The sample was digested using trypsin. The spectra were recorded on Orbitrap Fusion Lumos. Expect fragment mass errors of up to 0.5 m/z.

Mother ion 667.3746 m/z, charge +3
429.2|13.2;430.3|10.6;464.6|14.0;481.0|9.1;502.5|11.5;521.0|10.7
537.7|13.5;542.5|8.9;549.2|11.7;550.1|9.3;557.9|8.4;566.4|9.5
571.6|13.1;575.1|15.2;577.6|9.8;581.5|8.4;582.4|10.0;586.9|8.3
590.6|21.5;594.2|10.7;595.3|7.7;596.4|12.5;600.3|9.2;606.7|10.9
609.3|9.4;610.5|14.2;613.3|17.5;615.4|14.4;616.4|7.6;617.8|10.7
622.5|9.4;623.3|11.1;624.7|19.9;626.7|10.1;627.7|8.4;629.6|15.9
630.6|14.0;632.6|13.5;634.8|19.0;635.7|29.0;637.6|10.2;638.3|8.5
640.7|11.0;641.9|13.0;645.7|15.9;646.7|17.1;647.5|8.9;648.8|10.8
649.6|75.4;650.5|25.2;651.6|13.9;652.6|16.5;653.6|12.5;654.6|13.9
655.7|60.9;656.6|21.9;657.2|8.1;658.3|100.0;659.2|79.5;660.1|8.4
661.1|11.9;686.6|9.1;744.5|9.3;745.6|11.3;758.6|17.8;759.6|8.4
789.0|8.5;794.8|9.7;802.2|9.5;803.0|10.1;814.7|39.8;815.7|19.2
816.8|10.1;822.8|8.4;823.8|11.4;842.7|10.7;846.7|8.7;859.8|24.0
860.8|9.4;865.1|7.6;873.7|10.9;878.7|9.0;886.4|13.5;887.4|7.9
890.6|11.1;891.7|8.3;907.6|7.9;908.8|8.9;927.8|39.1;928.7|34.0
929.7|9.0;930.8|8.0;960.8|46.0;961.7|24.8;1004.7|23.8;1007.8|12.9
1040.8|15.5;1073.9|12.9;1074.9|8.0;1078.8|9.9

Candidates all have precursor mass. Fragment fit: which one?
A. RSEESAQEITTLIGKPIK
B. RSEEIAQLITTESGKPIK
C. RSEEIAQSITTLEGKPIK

RSEEIAQLITTESGKPIK, candidate B.

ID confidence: confident
Fragment annotation: 481.0 = y9(2+), 502.5 = b4, 521.0 = b9(2+), 537.7 = y10(2+), 542.5 = y5, 571.6 = b10(2+), 594.2 = y11(2+), 615.4 = b5, 616.4 = b5 isotope, 629.6 = y6, 658.3 = y12(2+), 686.6 = b6 or b12(2+), 758.6 = y7, 759.6 = y7 isotope, 814.7 = y15(2+) or b7, 822.8 = b15(2+), 842.7 = y8-17, 859.8 = y8, 860.8 = y8 isotope, 927.8 = b17(2+), 960.8 = y9, 961.7 = y9 isotope, 1040.8 = b9, 1073.9 = y10, 1074.9 = y10 isotope